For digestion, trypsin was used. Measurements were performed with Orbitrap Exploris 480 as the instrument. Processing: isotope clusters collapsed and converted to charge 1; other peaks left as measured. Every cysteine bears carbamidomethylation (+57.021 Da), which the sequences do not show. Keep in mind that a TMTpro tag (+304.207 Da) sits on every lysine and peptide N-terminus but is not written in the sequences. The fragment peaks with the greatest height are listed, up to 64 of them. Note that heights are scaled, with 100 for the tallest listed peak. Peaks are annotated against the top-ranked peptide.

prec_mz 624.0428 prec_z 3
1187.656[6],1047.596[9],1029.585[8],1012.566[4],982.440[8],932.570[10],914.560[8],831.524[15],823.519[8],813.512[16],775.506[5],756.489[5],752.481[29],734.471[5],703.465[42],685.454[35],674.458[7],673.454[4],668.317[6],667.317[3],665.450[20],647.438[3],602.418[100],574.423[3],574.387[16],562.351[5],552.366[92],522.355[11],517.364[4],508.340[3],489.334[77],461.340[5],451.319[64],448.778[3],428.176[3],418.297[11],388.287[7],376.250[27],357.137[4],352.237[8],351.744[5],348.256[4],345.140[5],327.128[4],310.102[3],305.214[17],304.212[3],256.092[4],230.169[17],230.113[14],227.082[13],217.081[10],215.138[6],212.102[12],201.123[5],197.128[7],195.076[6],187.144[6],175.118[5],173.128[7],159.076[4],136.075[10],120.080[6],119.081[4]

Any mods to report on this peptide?
None to report.

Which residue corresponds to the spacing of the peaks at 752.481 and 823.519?
Between the peaks lies a gap of 71.038, matching alanine (A), for which the residue mass is 71.037.

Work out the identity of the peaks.
451.319 (y1+ +K), 552.366 (y2+ +T), 665.450 (y3+ +L), 752.481 (y4+ +S), 823.519 (y5+ +A), 376.250 (b1+ +A), 489.334 (b2+ +I), 602.418 (b3+ +L), 703.465 (b4+ +T), 831.524 (b5+ +Q), 932.570 (b6+ +T), 1047.596 (b7+ +D), 647.438 (y3-H2O+), 734.471 (y4-H2O+), 685.454 (b4-H2O+), 813.512 (b5-H2O+), 914.560 (b6-H2O+), 1029.585 (b7-H2O+), 1187.656 (b9-H2O+), 348.256 (a1+), 461.340 (a2+), 574.423 (a3+), 159.076 (AS internal), 173.128 (SL-CO internal), 187.144 (LT-CO internal), 197.128 (LT-H2O internal), 201.123 (SL internal), 212.102 (TQ-H2O internal), 215.138 (LT internal), 217.081 (TD internal), 230.113 (TQ internal), 327.128 (QTD-H2O internal), 345.140 (QTD internal), 305.214 (cleaved tag)

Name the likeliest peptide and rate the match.
#1 AILTQTDASLTK (0.99)

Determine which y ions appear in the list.
y1, y2, y3, y4 and y5.